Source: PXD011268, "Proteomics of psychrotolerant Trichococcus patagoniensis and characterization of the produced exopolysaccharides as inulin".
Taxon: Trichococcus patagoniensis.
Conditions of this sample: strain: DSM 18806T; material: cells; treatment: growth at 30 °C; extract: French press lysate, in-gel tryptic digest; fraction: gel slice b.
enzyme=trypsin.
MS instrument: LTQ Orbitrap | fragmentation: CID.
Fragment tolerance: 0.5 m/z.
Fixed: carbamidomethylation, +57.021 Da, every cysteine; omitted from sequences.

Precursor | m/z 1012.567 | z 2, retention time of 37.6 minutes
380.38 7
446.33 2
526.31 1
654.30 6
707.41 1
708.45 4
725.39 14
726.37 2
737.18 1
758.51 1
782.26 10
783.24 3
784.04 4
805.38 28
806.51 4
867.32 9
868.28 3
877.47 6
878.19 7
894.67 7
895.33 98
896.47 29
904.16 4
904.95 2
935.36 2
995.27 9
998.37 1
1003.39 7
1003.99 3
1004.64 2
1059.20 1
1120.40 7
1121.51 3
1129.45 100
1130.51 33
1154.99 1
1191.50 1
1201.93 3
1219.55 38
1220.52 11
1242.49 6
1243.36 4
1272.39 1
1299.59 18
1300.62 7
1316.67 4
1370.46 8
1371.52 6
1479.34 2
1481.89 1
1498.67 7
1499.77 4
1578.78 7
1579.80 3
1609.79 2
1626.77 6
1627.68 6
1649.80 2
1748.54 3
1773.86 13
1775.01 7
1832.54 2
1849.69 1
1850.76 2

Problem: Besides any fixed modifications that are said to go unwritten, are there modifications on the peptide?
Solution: No.

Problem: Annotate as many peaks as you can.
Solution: 654.30: b5, 725.39: b6, 726.37: b6 iso1, 782.26: b7, 783.24: b7 iso1, 805.38: y7, 806.51: y7 iso1, 867.32: a8, 877.47: b8-H2O, 895.33: b8, 896.47: b8 iso1, 1003.39: prec-H2O++, 1120.40: b10, 1121.51: b10 iso1, 1129.45: y10, 1130.51: y10 iso1, 1219.55: b11, 1220.52: b11 iso1, 1242.49: y11, 1243.36: y11 iso1, 1299.59: y12, 1300.62: y12 iso1, 1316.67: b12, 1370.46: y13, 1371.52: y13 iso1, 1498.67: y14, 1499.77: y14 iso1, 1578.78: b14, 1579.80: b14 iso1, 1626.77: y15, 1627.68: y15 iso1, 1649.80: b15, 1773.86: y16, 1775.01: y16 iso1

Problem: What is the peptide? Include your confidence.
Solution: {"HLFQQAGLPQVPYVAVTR": "99%"}

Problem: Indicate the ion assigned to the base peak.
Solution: It is y10 at m/z 1129.45: the last 10 residues (PQVPYVAVTR), charge 1+.

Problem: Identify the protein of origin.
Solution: D-alanine--D-alanine ligase (ddl, A0A2T5IF54), residues 141 to 158.

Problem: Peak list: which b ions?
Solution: b5, b6, b7, b8, b10, b11, b12, b14 and b15.